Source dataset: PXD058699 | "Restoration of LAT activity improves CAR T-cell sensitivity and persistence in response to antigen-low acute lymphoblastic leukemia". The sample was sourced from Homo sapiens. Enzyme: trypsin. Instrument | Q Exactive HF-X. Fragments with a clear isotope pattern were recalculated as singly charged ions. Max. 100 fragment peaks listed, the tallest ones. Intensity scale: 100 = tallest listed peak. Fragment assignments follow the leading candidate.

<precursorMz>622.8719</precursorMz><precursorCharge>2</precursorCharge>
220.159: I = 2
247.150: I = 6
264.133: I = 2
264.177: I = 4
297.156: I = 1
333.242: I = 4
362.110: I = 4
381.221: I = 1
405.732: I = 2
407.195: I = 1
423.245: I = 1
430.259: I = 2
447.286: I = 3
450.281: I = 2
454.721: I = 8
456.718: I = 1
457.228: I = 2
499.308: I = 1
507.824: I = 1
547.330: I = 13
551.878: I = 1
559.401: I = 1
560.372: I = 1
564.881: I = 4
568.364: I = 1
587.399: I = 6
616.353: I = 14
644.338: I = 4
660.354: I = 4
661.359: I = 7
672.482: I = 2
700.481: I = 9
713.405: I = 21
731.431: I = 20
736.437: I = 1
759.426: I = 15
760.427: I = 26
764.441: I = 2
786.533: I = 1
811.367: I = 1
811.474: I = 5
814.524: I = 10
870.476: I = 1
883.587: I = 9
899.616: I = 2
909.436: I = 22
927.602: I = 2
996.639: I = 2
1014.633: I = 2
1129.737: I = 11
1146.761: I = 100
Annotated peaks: {"b2 +TR[Label:13C(6)]": 264.18, "b5 +PLL": 587.40, "b6 +I": 700.48, "b7 +N": 814.52, "b8 +L": 927.60, "y2-98": 220.16, "y3-98": 333.24, "y4-98": 447.29, "y5-98": 560.37, "y7-98": 786.53, "y8-98": 883.59, "b2-17": 247.15, "b9-98": 996.64, "a5": 559.40, "a6": 672.48, "a8": 899.62}
Potential peptides:
1. TR[Label:13C(6)]PLLINLS[Phospho]K[Label:2H(4)] (secure)
Formula: C46[13C]6H92[2H]4N15O17P | Monoisotopic mass: 1243.7299 Da | Error: -0.5 ppm | Bonds covered: 5 of 9 | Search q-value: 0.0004 | Taxon: Homo sapiens | Observed mass: 1243.729 Da